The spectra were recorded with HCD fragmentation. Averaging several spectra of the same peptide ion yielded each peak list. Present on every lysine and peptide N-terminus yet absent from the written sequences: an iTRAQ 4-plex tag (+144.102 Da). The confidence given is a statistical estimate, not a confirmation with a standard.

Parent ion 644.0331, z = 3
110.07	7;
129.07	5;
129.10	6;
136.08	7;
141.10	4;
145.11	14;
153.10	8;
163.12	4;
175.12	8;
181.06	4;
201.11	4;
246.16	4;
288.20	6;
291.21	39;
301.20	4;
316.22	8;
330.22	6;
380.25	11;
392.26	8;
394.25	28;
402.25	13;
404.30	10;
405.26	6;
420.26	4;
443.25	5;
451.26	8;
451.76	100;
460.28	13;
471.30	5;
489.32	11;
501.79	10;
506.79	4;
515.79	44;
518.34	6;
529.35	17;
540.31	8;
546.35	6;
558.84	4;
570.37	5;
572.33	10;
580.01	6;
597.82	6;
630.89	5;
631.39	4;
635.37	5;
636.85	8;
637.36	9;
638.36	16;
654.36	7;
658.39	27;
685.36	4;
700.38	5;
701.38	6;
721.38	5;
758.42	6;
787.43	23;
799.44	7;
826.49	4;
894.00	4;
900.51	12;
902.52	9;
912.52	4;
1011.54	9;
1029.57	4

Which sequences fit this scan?
1. EKIQDQLEEQLIR | 99%

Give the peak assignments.
451.76 b5^2
515.79 b6^2
394.25 b4^2
658.39 y5
787.43 y6
529.35 y4
638.36 precursor-17^3
145.11 tag ion
900.51 y7
572.33 b7^2
637.36 b8^2 isotope
902.52 b5
1011.54 y8-17
636.85 b8^2
175.12 y1
546.35 b2
701.38 b9^2
288.20 y2
330.22 b3^2
443.25 b5-17^2
506.79 b6-18^2
246.16 a1